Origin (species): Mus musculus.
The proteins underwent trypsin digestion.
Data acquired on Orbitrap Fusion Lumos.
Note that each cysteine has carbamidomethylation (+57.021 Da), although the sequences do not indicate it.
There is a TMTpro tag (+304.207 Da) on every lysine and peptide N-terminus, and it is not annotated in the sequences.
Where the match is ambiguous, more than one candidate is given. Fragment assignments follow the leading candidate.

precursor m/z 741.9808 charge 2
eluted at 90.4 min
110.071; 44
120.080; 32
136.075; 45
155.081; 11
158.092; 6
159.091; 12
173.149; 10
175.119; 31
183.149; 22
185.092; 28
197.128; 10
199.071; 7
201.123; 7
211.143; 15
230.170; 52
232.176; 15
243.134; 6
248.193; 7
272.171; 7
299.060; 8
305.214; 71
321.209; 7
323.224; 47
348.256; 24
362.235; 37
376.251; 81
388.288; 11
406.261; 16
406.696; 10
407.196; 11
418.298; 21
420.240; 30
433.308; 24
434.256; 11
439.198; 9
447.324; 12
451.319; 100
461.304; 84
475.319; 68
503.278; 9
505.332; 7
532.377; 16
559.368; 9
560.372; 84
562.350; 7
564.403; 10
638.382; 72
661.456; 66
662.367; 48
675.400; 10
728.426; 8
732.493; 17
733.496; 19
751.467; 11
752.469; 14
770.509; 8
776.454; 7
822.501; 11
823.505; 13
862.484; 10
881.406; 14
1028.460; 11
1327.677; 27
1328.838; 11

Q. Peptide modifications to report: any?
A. No.

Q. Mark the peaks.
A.
- y1+, 451.319
- y2+, 564.403
- y3+, 661.456
- y4+, 732.493
- b1+, 376.251
- b2+, 475.319
- b3+, 638.382
- b4+, 751.467
- b5+, 822.501
- y1-H2O+, 433.308
- a1+, 348.256
- a2+, 447.324
- imm(Y), 136.075
- whole tag, 305.214

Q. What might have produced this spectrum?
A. {"AVYIAPLK": "very strong"}

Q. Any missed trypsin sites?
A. Missed cleavages: none.

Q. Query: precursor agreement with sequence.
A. With a calculated m/z of 741.9806, the error comes to +0.2 ppm.